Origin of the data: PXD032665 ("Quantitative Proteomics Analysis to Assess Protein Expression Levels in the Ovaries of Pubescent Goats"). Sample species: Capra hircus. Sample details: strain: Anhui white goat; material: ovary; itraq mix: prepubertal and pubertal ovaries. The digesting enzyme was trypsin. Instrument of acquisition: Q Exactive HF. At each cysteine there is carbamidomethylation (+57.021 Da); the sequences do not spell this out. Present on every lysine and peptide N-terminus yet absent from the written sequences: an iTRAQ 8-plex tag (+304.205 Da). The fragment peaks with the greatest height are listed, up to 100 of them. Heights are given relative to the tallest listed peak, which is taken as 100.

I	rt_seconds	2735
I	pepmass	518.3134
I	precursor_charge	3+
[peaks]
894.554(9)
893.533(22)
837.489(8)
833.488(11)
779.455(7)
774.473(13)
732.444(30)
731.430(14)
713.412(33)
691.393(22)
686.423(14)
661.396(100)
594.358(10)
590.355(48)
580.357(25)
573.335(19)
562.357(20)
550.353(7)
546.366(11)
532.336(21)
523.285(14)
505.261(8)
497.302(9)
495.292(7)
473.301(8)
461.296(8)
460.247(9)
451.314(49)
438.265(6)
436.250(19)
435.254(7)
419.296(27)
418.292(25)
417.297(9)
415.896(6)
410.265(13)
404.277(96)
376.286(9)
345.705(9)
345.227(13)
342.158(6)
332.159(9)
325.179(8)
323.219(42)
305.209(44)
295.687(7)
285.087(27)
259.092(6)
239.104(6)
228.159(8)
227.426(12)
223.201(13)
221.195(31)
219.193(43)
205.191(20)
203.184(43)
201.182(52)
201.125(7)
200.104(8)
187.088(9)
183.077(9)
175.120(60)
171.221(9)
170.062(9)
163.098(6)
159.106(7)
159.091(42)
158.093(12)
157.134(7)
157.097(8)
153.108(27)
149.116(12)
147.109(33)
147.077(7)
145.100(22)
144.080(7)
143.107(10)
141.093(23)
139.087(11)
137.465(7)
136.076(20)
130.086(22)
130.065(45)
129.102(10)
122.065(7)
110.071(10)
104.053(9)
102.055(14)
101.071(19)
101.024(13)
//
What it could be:
1. VWALAQEK (prob. 0.95)
Mods: only the fixed ones; Matched intensity: 30%; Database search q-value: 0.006; Order taken from the database: A5-Q6
Labelled peaks: imm. Q (101.071), imm. E (102.055), imm. W (159.091), cleaved tag (305.209), y3-18^2 (345.705), a1 (376.286), b1 (404.277), y1 (451.314), a2 (562.357), y2 (580.357), b2 (590.355), b3 (661.396), y3-17 (691.393), b4 (774.473), y4 (779.455)